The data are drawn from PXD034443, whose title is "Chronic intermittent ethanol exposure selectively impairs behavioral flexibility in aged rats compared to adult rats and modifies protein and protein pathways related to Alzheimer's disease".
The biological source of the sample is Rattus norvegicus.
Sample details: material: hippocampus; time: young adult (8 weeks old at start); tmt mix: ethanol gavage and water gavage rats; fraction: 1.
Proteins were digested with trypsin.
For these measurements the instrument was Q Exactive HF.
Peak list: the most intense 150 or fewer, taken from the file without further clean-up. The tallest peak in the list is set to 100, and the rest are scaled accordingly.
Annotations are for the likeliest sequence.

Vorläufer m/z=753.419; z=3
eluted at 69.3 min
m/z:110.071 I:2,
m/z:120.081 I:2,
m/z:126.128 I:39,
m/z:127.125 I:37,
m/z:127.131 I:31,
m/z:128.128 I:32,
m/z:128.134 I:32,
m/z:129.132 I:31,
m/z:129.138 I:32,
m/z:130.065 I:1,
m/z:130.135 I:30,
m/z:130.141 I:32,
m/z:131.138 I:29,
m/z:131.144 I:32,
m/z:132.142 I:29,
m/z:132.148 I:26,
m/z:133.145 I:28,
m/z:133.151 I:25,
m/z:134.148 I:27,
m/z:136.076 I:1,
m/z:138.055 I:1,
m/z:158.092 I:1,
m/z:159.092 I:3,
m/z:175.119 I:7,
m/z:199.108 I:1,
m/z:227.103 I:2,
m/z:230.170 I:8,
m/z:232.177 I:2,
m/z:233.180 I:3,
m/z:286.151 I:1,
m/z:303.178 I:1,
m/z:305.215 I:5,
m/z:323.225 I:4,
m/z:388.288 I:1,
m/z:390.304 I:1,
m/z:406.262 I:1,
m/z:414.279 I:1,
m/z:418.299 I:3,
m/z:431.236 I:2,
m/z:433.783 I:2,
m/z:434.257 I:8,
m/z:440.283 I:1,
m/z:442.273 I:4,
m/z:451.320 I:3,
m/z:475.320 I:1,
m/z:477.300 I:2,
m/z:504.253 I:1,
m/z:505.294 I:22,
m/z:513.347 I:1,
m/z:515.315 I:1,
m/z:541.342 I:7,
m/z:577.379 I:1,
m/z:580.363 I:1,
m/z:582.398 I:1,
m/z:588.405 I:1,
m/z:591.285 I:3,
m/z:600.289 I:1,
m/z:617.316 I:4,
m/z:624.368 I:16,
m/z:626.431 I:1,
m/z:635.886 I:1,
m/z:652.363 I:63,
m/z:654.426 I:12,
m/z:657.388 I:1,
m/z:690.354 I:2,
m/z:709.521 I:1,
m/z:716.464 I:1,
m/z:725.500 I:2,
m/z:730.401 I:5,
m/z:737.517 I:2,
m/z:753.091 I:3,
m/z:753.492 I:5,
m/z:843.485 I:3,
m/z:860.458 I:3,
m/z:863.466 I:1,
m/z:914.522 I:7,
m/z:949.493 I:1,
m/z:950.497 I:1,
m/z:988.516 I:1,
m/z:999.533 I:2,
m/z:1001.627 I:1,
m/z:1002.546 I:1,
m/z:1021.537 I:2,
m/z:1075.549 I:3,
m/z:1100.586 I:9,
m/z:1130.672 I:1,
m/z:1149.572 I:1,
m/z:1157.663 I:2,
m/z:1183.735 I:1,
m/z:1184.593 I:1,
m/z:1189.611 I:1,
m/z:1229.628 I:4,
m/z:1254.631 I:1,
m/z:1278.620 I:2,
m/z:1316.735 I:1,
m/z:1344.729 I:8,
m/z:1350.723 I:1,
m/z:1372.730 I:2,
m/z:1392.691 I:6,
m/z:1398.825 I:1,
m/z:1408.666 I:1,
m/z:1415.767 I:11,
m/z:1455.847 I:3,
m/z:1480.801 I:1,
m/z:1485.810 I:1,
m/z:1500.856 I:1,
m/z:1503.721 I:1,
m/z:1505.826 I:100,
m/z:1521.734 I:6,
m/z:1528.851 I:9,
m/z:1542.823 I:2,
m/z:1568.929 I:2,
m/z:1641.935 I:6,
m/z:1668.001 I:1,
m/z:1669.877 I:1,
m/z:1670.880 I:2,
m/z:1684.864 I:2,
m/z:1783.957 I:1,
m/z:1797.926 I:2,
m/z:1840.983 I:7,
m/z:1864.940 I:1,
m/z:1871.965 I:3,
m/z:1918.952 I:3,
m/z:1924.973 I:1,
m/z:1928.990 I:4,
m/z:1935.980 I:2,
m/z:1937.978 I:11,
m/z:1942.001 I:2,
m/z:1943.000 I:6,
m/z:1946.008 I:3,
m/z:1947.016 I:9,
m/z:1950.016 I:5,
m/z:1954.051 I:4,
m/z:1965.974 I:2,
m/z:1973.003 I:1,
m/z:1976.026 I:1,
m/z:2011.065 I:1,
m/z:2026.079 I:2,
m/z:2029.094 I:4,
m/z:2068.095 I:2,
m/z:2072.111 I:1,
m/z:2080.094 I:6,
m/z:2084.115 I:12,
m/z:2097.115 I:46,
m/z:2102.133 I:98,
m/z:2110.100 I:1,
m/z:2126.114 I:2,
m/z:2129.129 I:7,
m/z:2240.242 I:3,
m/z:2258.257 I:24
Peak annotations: 126.128 reporter, 127.125 reporter, 128.128 reporter, 128.134 reporter, 130.141 reporter, 131.144 reporter, 129.138 reporter, 129.132 reporter, 127.131 reporter, 130.135 reporter, 131.138 reporter, 132.142 reporter, 133.145 reporter, 134.148 reporter, 132.148 reporter, 133.151 reporter, 2258.257 prec, 2084.115 b12, 1415.767 b7, 1100.586 y9, 1528.851 b8, 1344.729 b6, 914.522 y7, 175.119 y1, 1521.734 y12, 1641.935 b9, 1392.691 y11, 305.215 cleaved tag, 730.401 y5, 1229.628 y10, 617.316 y4, 159.092 imm. W, 843.485 y6, 737.517 b1, 433.783 b2++, 431.236 y3, 515.315 b3++, 158.092 y1-NH3, 1001.627 a3, 136.076 imm. Y, 600.289 y4-NH3, 286.151 y2-NH3, 1500.856 a8, 1503.721 y12-H2O, 1316.735 a6, 709.521 a1, 303.178 y2
Rank 1: (+304.21)-K(+304.21)EYEGEAILWQQR - high, 99%
Chemical formula: C90[13C]14H162N22[15N]4O29; Theoretical neutral mass: 2257.2352 Da; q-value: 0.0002; Precursor neutral mass: 2257.235 Da; Residues whose order the peaks leave open: G5-E6